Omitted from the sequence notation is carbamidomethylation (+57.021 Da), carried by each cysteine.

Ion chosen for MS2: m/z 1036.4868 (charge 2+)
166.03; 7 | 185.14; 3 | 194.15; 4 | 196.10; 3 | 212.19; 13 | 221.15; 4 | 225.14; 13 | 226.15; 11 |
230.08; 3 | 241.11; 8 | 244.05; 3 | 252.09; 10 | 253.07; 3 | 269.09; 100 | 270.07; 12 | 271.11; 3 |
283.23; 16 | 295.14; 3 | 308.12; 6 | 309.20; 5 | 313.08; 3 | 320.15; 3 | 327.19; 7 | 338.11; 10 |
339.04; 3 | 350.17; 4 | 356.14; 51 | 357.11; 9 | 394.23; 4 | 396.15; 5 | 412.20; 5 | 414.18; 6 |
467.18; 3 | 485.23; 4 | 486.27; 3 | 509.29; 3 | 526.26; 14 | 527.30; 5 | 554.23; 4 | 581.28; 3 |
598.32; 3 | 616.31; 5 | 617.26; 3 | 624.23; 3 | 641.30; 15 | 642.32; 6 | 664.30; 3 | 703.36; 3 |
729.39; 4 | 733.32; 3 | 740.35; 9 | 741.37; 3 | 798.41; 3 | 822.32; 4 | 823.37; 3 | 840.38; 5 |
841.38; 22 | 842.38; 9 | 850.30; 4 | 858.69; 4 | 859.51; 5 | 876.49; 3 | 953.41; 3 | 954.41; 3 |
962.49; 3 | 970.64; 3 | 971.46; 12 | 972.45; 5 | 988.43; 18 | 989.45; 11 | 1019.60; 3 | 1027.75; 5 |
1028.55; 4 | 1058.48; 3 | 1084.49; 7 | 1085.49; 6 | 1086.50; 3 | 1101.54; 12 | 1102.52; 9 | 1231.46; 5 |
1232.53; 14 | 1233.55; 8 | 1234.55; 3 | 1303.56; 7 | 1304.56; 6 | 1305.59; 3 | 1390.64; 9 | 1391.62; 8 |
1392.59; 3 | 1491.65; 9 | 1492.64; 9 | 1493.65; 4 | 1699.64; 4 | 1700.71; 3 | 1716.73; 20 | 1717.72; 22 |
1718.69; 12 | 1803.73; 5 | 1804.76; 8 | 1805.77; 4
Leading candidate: MHSPQTSAMLFTVDNEAGK(+8.01) (99%)
Precursor error: -0.2 ppm | Intensity explained: 65% | Bonds covered: 15 of 18 | Source protein: Alanine--tRNA ligase, cytoplasmic (AARS1, P49588) | Protein positions: 880-898 | Organism: Homo sapiens | Precursor neutral mass: 2070.959 Da | Order not fixed by the main ion series: M1-H2, P4-Q5, G18-K19
Ion assignments:
194.15	y2-H2O
212.19	y2
241.11	a2
252.09	b2-NH3
269.09	b2
283.23	y3
338.11	b3-H2O
356.14	b3
357.11	b3 iso1
394.23	y4-H2O
412.20	y4
509.29	y5-NH3
526.26	y5
527.30	y5 iso1
581.28	b5
624.23	y6-NH3
641.30	y6
642.32	y6 iso1
664.30	b6-H2O
740.35	y7
822.32	b8-H2O
840.38	b8
841.38	y8
842.38	y8 iso1
953.41	b9-H2O
971.46	b9 or y9-NH3
988.43	y9
989.45	y9 iso1
1101.54	y10
1102.52	y10 iso1
1231.46	b11
1232.53	y11
1233.55	y11 iso1
1303.56	y12
1390.64	y13
1391.62	y13 iso1
1491.65	y14
1492.64	y14 iso1
1716.73	y16
1717.72	y16 iso1

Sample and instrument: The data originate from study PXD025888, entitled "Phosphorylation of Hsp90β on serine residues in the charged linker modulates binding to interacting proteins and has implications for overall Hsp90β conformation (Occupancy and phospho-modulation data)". The biological material was derived from Homo sapiens. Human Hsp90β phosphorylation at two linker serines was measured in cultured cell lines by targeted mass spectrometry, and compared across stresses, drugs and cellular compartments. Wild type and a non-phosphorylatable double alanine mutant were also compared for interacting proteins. Recorded on Orbitrap Fusion. Fragment m/z values are accurate only to about 0.5.